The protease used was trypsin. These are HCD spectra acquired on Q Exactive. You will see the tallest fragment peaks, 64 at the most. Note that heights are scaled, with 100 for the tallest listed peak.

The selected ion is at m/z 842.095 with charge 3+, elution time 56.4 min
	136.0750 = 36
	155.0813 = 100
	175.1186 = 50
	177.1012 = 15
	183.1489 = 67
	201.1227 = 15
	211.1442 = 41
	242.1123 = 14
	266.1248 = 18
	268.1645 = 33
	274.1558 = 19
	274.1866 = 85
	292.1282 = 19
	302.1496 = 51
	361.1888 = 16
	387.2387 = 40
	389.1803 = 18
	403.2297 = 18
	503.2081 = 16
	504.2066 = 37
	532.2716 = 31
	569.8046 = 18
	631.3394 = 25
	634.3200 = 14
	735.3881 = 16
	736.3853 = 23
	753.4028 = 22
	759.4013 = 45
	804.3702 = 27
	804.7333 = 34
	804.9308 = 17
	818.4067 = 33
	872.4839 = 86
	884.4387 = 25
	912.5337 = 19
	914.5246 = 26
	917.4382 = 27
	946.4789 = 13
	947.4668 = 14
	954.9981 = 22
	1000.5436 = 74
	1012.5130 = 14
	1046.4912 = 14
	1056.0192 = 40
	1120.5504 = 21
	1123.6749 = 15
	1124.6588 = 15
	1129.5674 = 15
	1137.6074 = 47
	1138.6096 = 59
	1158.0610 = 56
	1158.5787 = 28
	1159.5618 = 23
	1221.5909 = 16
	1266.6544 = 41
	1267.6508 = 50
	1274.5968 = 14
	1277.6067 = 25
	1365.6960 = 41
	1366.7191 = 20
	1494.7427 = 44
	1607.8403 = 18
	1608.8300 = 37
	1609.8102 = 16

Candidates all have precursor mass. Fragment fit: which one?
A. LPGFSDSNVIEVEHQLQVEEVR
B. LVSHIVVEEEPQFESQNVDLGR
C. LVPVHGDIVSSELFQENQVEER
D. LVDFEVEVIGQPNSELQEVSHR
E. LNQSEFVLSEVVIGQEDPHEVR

A

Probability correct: 0.99
Annotation: 155.0813 PG internal, 872.4839 y(7)+, 274.1866 y(2)+, 1000.5436 y(8)+, 183.1489 a(2)+, 1138.6096 y(9)+ iso1, 302.1496 PGF internal, 175.1186 y(1)+, 1267.6508 y(10)+ iso1, 1137.6074 y(9)+, 759.4013 y(6)+, 1494.7427 y(12)+, 211.1442 b(2)+, 1266.6544 y(10)+, 1365.6960 y(11)+, 504.2066 PGFSD internal, 268.1645 b(3)+, 532.2716 y(4)+, 917.4382 b(9)+, 631.3394 y(5)+, 1159.5618 b(11)+, 1120.5504 y(19)-NH3++, 292.1282 GFS internal, 1607.8403 y(13)+, 403.2297 y(3)+, 389.1803 PGFS internal, 266.1248 HQ internal, 1012.5130 b(10)-H2O+, 947.4668 b(17)++